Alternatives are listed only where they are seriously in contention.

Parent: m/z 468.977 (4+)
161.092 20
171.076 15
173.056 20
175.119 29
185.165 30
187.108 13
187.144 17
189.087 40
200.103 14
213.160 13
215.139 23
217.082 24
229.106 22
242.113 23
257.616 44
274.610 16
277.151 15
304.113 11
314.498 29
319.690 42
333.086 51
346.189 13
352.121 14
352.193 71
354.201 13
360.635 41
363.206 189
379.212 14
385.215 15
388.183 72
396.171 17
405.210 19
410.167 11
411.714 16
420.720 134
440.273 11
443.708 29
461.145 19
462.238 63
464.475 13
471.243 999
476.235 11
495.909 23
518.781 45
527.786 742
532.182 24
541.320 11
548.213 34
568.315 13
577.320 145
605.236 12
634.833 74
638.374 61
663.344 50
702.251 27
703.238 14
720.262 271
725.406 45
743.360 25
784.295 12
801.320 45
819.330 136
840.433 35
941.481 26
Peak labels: 161.092 = a2; 171.076 = b2-H2O; 173.056 = int GD; 175.119 = y1; 185.165 = int VI-CO; 187.144 = int IT-CO; 189.087 = b2; 200.103 = int AQ; 213.160 = int VI; 215.139 = int IT; 217.082 = int TD; 242.113 = b3-H2O; 304.113 = int TDS; 314.498 = y8³⁺; 319.690 = y5²⁺; 333.086 = int C[Carbamidomethyl]GD; 352.193 = y9³⁺; 354.201 = y6-H2O²⁺; 363.206 = y6²⁺; 385.215 = y10³⁺; 388.183 = b4; 411.714 = y7-H2O²⁺; 420.720 = y7²⁺; 440.273 = y3; 461.145 = int QC[Carbamidomethyl]GD; 462.238 = y8-H2O²⁺; 464.475 = prec-H2O⁴⁺; 471.243 = y8²⁺; 495.909 = y13³⁺; 518.781 = y9-H2O²⁺; 527.786 = y9²⁺; 541.320 = y4; 548.213 = b5; 568.315 = y10-H2O²⁺; 577.320 = y10²⁺; 605.236 = b6; 634.833 = y11²⁺; 638.374 = y5; 663.344 = y12²⁺; 702.251 = b7-H2O; 703.238 = b7-NH3; 720.262 = b7; 725.406 = y6; 743.360 = y13²⁺; 801.320 = b8-H2O; 819.330 = b8; 840.433 = y7; 941.481 = y8
Peptide call: TSAQC[Carbamidomethyl]GDVITDSPTHKR
Conf.: very strong
Modified residues: carbamidomethylation on C5
Elemental formula: C75H125N25O29S
Theoretical neutral mass: 1871.8796 Da
Bond coverage: 13 of 16
Stretches of unproven order: T1-S2, A3-Q4, H15-K16

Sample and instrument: Which fragmentation method? HCD. The sample consists of synthetic peptides.